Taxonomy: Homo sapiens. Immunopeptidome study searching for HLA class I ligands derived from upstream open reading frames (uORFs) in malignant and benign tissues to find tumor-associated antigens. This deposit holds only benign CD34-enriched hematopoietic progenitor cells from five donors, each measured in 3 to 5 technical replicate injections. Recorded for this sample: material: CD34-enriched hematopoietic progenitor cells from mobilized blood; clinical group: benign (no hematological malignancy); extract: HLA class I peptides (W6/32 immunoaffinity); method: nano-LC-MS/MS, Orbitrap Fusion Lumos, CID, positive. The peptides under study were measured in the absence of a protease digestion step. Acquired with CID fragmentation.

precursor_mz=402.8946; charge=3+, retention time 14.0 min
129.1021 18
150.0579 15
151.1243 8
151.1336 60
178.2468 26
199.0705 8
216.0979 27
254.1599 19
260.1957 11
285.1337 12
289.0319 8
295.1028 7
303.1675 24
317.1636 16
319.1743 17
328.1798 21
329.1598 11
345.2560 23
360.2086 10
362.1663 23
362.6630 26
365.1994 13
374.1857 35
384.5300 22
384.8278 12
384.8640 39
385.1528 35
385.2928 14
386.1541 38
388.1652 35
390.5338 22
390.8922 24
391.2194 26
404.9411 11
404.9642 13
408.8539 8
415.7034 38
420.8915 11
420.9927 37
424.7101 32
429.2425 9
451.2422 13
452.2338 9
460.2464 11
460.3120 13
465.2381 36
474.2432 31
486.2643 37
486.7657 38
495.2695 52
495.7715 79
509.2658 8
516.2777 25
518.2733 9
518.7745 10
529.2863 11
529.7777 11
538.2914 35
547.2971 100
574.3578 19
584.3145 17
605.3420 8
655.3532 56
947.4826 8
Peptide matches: {"RPNQHNTVKL": "99%"}
PTMs: none; Theoretical neutral mass: 1205.6629 Da; Precursor error: -0.8 ppm; Matched intensity: 21%; Cleavages seen: 6 of 9; Species: Homo sapiens; Neutral mass: 1205.662 Da; Order not fixed by the main ion series: R1-P2, N3-H5
Peak assignments: b2 = 254.1599, y2 = 260.1957, b5^2+ = 317.1636, b6^2+ = 374.1857, b7-H2O^2+ = 415.7034, b7^2+ = 424.7101, y4 = 460.3120, b8-H2O^2+ = 465.2381, b8^2+ = 474.2432, b9-H2O^2+ = 529.2863, b9-NH3^2+ = 529.7777, b9^2+ = 538.2914, y5 = 574.3578, b8 = 947.4826